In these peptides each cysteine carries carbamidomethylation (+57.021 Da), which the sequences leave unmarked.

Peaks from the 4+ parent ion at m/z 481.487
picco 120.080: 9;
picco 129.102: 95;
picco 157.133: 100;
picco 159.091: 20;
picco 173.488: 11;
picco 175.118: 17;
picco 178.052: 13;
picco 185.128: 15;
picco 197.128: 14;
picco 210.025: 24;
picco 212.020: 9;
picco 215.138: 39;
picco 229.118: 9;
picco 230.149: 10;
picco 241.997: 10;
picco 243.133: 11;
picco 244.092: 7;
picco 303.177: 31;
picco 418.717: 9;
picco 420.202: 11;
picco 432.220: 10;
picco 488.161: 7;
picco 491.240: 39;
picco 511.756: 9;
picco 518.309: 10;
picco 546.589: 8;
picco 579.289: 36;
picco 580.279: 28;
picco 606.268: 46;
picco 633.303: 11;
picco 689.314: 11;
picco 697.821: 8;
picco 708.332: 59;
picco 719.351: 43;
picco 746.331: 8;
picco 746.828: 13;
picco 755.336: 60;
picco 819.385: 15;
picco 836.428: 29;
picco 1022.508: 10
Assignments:
175.12  y1
303.18  y2
432.22  y3
579.29  y4
708.33  y5
836.43  y6
418.72  y6(2+)
1022.51  y7
511.76  y7(2+)
633.30  y9(2+)
697.82  y10(2+)
755.34  y11(2+)
819.39  y12(2+)
546.59  y12(3+)
580.28  y13(3+)
185.13  b2
689.31  y10-NH3(2+)
746.33  y11-H2O(2+)
746.83  y11-NH3(2+)
157.13  a2
197.13  IT-H2O internal
215.14  IT internal
230.15  TK internal
244.09  EN internal
488.16  DENE internal
120.08  immonium F
159.09  immonium W
Peptide call: AITKDENEWKEFEQR (prob. 99%)
PTMs: none
Molecular formula: C84H127N23O29
Calculated mass: 1921.9170 Da
Intensity explained: 64%
Cleavages seen: 12 of 14
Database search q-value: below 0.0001
Protein match: Protein CDV3 (Cdv3, Q4VAA2)
Position in protein: 102-116
Species: Mus musculus
Observed mass: 1921.919 Da
Residues the ladder does not order: A1-I2, N7-E8

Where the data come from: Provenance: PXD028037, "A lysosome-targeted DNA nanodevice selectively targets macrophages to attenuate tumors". Derived from Mus musculus. Proteins were subjected to digestion with trypsin. MS2 spectra: HCD, acquired on Orbitrap Fusion Lumos.